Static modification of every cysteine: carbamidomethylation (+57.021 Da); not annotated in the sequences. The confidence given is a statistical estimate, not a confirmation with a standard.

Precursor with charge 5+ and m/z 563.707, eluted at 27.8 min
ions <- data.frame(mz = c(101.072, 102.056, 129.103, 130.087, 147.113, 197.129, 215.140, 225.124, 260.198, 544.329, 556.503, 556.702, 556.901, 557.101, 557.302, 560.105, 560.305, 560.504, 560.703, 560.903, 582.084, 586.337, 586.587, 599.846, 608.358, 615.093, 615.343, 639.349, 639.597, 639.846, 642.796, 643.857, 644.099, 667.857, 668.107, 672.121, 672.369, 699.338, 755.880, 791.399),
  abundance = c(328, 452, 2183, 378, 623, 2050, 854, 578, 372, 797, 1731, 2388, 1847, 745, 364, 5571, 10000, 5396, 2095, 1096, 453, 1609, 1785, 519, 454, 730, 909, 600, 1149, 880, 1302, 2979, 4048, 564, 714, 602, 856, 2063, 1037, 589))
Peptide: ELDDTRASREEILAQAKENEKKLK
How sure: 60%
Measured neutral mass: 2813.499 Da
Labelled peaks:
| m/z | ion |
|---|---|
| 101.072 | Q immonium |
| 102.056 | a1 |
| 129.103 | y1-H2O |
| 130.087 | y1-NH3 |
| 147.113 | y1 |
| 215.140 | a2 |
| 225.124 | b2-H2O |
| 260.198 | y2 |
| 544.329 | y9++ |
| 560.105 | p-H2O^5 |
| 560.305 | p-NH3^5 |
| 560.504 | p-NH3^5 iso1 |
| 560.703 | p-NH3^5 iso2 |
| 560.903 | p-NH3^5 iso3 |
| 599.846 | y10-NH3++ |
| 608.358 | y10++ |
| 642.796 | b11-H2O++ |
| 699.338 | b12-H2O++ |
| 755.880 | b13-H2O++ |
| 791.399 | b14-H2O++ |

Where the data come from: Organism: Homo sapiens. Conditions of this sample: strain: HUVEC; material: endothelial cell lysate immunoprecipitate; treatment: VEGF; time: 30 min; extract: control IP (mouse IgG); method: nanoLC-MS/MS Q Exactive, label-free DDA. enzyme=trypsin. Note that fragmentation was by HCD.